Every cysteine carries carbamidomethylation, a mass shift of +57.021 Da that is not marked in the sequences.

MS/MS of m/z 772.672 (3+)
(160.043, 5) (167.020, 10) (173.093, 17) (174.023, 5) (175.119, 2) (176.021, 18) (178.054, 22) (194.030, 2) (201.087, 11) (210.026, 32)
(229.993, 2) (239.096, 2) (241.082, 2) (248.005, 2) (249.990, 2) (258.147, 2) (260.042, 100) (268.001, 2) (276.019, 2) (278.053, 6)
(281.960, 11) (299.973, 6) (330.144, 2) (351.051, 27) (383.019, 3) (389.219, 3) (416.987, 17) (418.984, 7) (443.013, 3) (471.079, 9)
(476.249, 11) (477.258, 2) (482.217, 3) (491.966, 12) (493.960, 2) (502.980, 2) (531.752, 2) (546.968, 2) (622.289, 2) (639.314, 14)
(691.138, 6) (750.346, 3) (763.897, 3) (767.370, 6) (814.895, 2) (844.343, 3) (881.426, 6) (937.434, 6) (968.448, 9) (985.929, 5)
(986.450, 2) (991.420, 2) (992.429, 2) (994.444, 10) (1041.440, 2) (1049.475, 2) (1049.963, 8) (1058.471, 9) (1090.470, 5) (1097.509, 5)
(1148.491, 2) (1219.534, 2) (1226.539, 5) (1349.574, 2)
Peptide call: AEQDEDRFVEESNQYSNQK, almost certain, 99%
Modifications: none
Elemental formula: C95H142N28O40
Monoisotopic mass: 2314.9938 Da
Intensity explained: 29%
Bond coverage: 13 of 18
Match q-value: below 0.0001
Annotated peaks:
(160.043, 5)(unknown) (167.020, 10)(unknown) (173.093, 17)(a2) (174.023, 5)(unknown) (175.119, 2)(unknown) (176.021, 18)(unknown) (178.054, 22)(unknown) (194.030, 2)(unknown) (201.087, 11)(b2) (210.026, 32)(unknown)
(229.993, 2)(unknown) (239.096, 2)(unknown) (241.082, 2)(unknown) (248.005, 2)(unknown) (249.990, 2)(unknown) (258.147, 2)(y2-NH3) (260.042, 100)(unknown) (268.001, 2)(unknown) (276.019, 2)(unknown) (278.053, 6)(unknown)
(281.960, 11)(unknown) (299.973, 6)(unknown) (330.144, 2)(int SNQ) (351.051, 27)(unknown) (383.019, 3)(unknown) (389.219, 3)(y3) (416.987, 17)(unknown) (418.984, 7)(unknown) (443.013, 3)(unknown) (471.079, 9)(unknown)
(476.249, 11)(y4) (477.258, 2)(unknown) (482.217, 3)(unknown) (491.966, 12)(unknown) (493.960, 2)(unknown) (502.980, 2)(unknown) (531.752, 2)(unknown) (546.968, 2)(unknown) (622.289, 2)(y5-NH3) (639.314, 14)(y5)
(691.138, 6)(unknown) (750.346, 3)(y6-NH3) (763.897, 3)(unknown) (767.370, 6)(y6) (814.895, 2)(y13²⁺) (844.343, 3)(b7) (881.426, 6)(y7) (937.434, 6)(unknown) (968.448, 9)(y8) (985.929, 5)(y16-NH3²⁺)
(986.450, 2)(unknown) (991.420, 2)(b8) (992.429, 2)(b8 M+1) (994.444, 10)(y16²⁺) (1041.440, 2)(unknown) (1049.475, 2)(y17-H2O²⁺) (1049.963, 8)(y17-NH3²⁺) (1058.471, 9)(y17²⁺) (1090.470, 5)(b9) (1097.509, 5)(y9)
(1148.491, 2)(unknown) (1219.534, 2)(b10) (1226.539, 5)(y10) (1349.574, 2)(unknown)

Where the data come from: Proteins were cut into peptides with trypsin. The mass spectrometer used for acquisition was Q Exactive.